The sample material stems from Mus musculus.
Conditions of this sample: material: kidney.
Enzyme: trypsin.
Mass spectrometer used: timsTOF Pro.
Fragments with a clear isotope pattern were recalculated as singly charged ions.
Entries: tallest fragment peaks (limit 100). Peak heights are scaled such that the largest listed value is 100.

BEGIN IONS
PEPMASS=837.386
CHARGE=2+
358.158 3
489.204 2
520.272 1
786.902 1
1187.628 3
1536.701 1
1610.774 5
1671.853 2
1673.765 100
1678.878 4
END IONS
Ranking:
1. HGK[+86.0368]YM[+15.9949]AC[+57.0215]C[+57.0215]LLYR: 35%
Measured neutral mass: 1672.757 Da
Peak assignments: 1536.701 -> y11; 1673.765 -> prec